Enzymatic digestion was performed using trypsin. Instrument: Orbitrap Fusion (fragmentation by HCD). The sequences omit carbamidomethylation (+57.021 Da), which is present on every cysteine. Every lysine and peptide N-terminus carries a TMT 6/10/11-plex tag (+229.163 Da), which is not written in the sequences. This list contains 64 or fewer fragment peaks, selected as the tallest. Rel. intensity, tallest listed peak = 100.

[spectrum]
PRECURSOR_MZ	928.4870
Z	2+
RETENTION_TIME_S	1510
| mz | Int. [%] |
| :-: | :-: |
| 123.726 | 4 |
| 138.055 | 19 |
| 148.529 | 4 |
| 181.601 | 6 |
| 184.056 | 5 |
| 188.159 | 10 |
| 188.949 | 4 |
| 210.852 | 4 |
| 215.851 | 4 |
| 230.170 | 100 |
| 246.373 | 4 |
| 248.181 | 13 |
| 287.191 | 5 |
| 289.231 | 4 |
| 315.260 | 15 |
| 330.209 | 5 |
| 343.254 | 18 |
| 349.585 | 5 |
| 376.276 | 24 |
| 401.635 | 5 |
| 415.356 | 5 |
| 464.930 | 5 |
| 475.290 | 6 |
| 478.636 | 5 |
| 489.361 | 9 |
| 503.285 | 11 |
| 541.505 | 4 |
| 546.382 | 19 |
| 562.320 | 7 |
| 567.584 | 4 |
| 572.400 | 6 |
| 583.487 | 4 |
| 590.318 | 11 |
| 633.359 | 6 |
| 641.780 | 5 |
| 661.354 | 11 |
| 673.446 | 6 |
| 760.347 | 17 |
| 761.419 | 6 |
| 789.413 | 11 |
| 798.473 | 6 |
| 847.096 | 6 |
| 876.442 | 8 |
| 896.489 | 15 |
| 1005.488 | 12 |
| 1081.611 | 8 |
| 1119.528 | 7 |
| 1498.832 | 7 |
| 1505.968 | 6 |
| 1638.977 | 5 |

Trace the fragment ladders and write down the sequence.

Precursor neutral mass is 1854.959 Da (m/z 928.4870, charge state 2+).

The b ions, taken from the N-terminus, build up from a proton (1.007):
b1 343.254: +342.247 = L/I with the terminal +229.16
b2 503.285: +160.031 = C(+57.02)
b3 590.318: +87.033 = S
b4 661.354: +71.036 = A
b5 789.413: +128.059 = Q
b6 876.442: +87.029 = S
b7 1005.488: +129.046 = E
b8 1119.528: +114.040 = N
Beyond the last b ion, up to the whole peptide (MH+, less water): 718.43 = an open gap

From these steps alone: LCSAQSEN{718.43}. I and L are not distinguished.

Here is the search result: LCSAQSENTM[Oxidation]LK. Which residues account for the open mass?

TM[Oxidation]LK[TMT6plex] weighs 718.425, for the gap of 718.43.
Calculated mass 1854.959 Da; observed 1854.959 Da.

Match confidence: 0.99
Identified fragments: intact tag 230.170, a_1 315.260, b_1 343.254, y_1 376.276, a_2 475.290, y_2 489.361, b_2 503.285, a_3 562.320, y_3-CH4SO 572.400, b_3 590.318, a_4 633.359, b_4 661.354, y_4-CH4SO 673.446, a_5 761.419, b_5 789.413, b_6 876.442, p-CH4SO++ 896.489, b_7 1005.488, b_8 1119.528